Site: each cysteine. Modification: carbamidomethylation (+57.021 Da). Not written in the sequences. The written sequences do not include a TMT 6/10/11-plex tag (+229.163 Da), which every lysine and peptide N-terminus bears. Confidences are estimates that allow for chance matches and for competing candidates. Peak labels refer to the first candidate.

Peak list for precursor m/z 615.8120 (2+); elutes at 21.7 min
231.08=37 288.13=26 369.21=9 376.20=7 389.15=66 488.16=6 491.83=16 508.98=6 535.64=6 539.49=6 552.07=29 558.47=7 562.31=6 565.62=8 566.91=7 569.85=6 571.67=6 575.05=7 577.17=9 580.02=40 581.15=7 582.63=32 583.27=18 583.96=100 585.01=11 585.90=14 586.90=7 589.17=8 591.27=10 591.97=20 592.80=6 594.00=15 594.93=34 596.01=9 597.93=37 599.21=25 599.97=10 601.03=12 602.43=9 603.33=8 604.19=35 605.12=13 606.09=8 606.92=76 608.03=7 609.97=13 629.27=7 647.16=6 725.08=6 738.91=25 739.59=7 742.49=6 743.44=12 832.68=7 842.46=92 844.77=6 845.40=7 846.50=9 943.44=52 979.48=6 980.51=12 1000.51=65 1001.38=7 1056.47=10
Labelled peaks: y_2 (231.08), y_3 (288.13), y_4 (389.15), y_5 (488.16), b_5 (629.27), b_6 (743.44), b_7 (842.46), b_8 (943.44), b_9 (1000.51), p-H2O^2 (606.92), b_9+i (1001.38)
Matches:
  GAEAANVTGPD (99%)
Modifications: only the fixed ones
Formula: C48[13C]4H84N13[15N]O20
Calculated mass: 1229.6091 Da
Cleavages seen: 5 of 10
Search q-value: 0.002
Taxon: Homo sapiens
Observed mass: 1229.609 Da

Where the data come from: organism=Homo sapiens. Sample conditions: run type: fraction series; strain: Jurkat; material: cells; health: T-cell acute lymphoblastic leukemia cell line; time: 4 hours; tmt channels: vehicle (DMSO) x3, ALV1 1 µM, ALV2 1 µM; fraction: 4. Cleaved with trypsin. Spectra were recorded on Orbitrap Fusion Lumos using CID fragmentation. Low-resolution MS/MS; allow 0.5 m/z on fragment masses.